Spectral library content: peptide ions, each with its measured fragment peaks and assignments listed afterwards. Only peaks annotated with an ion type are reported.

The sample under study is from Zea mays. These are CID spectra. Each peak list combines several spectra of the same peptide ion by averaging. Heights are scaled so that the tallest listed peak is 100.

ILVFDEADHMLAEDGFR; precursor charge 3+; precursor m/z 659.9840
199.177|6% a(2),
227.171|11% b(2),
326.237|5% b(3),
379.202|10% y(3),
494.227|5% y(4),
538.246|5% y(9)^2+,
623.270|7% y(5),
631.275|5% y(11)^2+,
687.282|4% y(12)-NH3^2+,
694.305|17% y(6),
695.796|11% y(12)^2+,
753.308|27% y(13)^2+,
807.387|17% y(7),
817.836|3% y(14)-H2O^2+,
826.842|68% y(14)^2+,
867.370|5% y(15)-H2O^2+,
876.376|100% y(15)^2+,
932.918|31% y(16)^2+,
938.426|11% y(8),
1075.484|5% y(9),
1190.508|3% y(10)
Probability correct: 99%

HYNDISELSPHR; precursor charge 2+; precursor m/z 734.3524
273.129|52% a(2),
301.123|82% b(2),
397.155|21% b(3)-H2O,
409.223|26% y(3),
496.254|39% y(4),
530.192|61% b(4),
609.336|33% y(5),
643.275|55% b(5),
665.810|39% y(11)^2+,
725.334|73% parent-H2O^2+,
725.833|89% parent-NH3^2+,
738.379|22% y(6),
825.410|100% y(7),
859.346|22% b(7),
938.493|56% y(8),
972.427|25% b(8),
1053.516|40% y(9),
1167.560|99% y(10),
1330.620|41% y(11)
Probability correct: 99%

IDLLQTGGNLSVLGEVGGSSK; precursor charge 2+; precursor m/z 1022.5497
321.171|14% y(3),
342.201|60% b(3),
355.227|29% int. LLQ,
435.216|60% y(5),
455.276|30% b(4),
534.278|60% y(6),
583.338|50% b(5),
720.341|100% y(8),
741.402|28% b(7),
780.424|18% b(8)-H2O,
786.899|16% y(17)-NH3^2+,
795.400|35% y(17)^2+,
795.913|14% y(17)^2+ 13C,
908.500|17% y(19)^2+,
908.987|36% y(19)^2+ 13C,
912.478|18% b(9),
932.485|20% y(10),
957.475|15% y(20)-NH3^2+,
997.550|22% a(10),
1019.529|77% y(11),
1025.548|30% b(10),
1303.694|13% y(14)
Probability correct: 99%

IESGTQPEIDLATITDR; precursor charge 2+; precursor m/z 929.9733
243.132|8% b(2),
374.164|9% y(3)-NH3,
391.186|40% y(3),
470.218|9% b(5)-H2O,
487.238|11% y(4)-NH3,
504.267|16% y(4),
588.290|14% y(5)-NH3,
598.272|34% b(6)-H2O,
599.258|28% b(6)-NH3,
605.328|13% y(5),
616.285|100% b(6),
676.359|7% y(6),
677.346|8% y(12)-H2O^2+,
686.352|19% y(12)^2+,
789.430|16% y(7),
808.900|37% y(15)^2+,
824.373|13% b(8)-H2O,
873.430|8% y(16)^2+,
904.466|18% y(8),
920.955|24% parent-H2O^2+,
921.422|42% parent-NH3^2+,
1017.537|9% y(9),
1128.580|9% y(10)-H2O,
1243.632|68% y(11)
Probability correct: 99%